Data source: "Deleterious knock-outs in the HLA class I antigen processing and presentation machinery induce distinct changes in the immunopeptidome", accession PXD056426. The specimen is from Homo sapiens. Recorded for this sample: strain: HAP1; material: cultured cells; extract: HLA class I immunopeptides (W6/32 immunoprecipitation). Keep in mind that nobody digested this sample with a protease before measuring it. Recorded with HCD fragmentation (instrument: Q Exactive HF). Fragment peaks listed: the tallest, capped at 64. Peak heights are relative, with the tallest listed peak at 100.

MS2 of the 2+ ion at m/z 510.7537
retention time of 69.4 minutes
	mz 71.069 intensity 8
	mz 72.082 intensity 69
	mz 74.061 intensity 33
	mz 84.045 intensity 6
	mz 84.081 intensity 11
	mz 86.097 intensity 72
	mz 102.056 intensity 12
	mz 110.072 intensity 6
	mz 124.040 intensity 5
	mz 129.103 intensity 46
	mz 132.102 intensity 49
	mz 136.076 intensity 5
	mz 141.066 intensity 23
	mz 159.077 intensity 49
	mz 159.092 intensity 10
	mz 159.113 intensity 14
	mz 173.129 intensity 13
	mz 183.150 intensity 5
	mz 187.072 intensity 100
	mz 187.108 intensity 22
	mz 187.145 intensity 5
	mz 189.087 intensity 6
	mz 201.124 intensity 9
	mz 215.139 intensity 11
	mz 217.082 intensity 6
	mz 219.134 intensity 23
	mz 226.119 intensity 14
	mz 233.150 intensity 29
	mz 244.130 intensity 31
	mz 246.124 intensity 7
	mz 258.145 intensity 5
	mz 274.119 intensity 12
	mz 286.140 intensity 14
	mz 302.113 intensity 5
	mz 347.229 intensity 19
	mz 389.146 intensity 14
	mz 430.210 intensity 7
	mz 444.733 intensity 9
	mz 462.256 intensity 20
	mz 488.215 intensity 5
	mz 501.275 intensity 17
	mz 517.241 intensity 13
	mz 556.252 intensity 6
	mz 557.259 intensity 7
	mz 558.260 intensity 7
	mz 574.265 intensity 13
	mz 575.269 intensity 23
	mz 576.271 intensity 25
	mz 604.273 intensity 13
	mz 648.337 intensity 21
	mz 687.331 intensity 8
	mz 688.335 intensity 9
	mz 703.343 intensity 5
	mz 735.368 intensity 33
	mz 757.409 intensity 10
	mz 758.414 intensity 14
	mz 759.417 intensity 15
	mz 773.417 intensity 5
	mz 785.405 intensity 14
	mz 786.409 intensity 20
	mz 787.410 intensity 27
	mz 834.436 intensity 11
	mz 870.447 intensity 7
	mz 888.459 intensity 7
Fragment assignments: {"y1+ +L": 132.10, "y2+ +S": 219.13, "y3+ +K": 347.23, "y4+ +D": 462.26, "y5+ +W": 648.34, "y6+ +S": 735.37, "y7+ +V": 834.44, "b2+ +GE": 187.07, "b3+ +V": 286.14, "y2-H2O+": 201.12, "a2+": 159.08, "a3+": 258.15, "internal-VS-CO": 159.11, "internal-VS": 187.11, "internal-DK": 244.13, "internal-SW-CO": 246.12, "internal-SW": 274.12, "internal-WD": 302.11, "internal-SWD": 389.15, "internal-WDK": 430.21, "internal-VSWD": 488.22, "internal-SWDK": 517.24, "imm. V": 72.08, "imm. E-H2O": 84.05, "imm. K-NH3": 84.08, "imm. L/I": 86.10, "imm. E": 102.06, "imm. W": 159.09}
First choice: GEVSWDKSL
Match confidence: 0.99
Alternatives: none
Mods: none; Formula: C45H69N11O16; Precursor error: +0.5 ppm; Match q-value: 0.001; Protein: Pescadillo homolog (PES1, O00541); Location: 352-360; Protein's organism: Homo sapiens; Precursor neutral mass: 1019.493 Da; Order not fixed by the main ion series: G1-E2